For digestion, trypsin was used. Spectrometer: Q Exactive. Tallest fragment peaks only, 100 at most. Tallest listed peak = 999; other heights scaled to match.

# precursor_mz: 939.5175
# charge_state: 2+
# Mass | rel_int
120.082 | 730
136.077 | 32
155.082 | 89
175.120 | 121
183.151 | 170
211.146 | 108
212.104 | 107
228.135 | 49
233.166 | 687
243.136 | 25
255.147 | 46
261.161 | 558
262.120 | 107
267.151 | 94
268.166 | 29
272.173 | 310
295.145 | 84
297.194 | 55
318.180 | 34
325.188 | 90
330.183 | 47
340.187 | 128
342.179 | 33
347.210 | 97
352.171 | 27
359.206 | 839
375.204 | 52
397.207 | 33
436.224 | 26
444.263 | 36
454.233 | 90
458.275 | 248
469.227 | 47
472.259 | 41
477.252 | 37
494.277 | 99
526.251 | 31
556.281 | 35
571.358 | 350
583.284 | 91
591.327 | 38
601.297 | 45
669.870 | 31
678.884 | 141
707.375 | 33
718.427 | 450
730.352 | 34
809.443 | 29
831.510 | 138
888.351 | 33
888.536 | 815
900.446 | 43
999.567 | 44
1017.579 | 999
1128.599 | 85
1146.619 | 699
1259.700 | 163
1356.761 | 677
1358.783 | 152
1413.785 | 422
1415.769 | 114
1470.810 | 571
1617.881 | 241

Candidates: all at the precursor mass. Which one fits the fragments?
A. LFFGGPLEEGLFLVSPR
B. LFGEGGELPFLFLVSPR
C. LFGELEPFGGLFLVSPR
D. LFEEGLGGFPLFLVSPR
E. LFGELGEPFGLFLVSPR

Pick A, LFFGGPLEEGLFLVSPR. Matched b and y fragment ions: 18 for A, 12 for B, 12 for C, 10 for D and 12 for E.

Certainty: 99%
Matched peaks: [(175.12, "y1"), (272.17, "y2"), (359.21, "y3"), (458.28, "y4"), (571.36, "y5"), (718.43, "y6"), (831.51, "y7"), (888.54, "y8"), (1017.58, "y9"), (1146.62, "y10"), (1259.70, "y11"), (1356.76, "y12"), (678.88, "y12 2+"), (1413.79, "y13"), (1470.81, "y14"), (1617.88, "y15"), (809.44, "y15 2+"), (261.16, "b2"), (255.15, "y2-NH3"), (342.18, "y3-NH3"), (999.57, "y9-H2O"), (1128.60, "y10-H2O"), (233.17, "a2"), (155.08, "internal-GP"), (183.15, "internal-PL-CO"), (211.15, "internal-PL"), (212.10, "internal-GGP"), (243.14, "internal-LE"), (262.12, "internal-FGG"), (267.15, "internal-FF-CO"), (268.17, "internal-GPL"), (295.15, "internal-FF"), (325.19, "internal-GGPL"), (340.19, "internal-PLE"), (526.25, "internal-PLEEG"), (120.08, "imm. F")]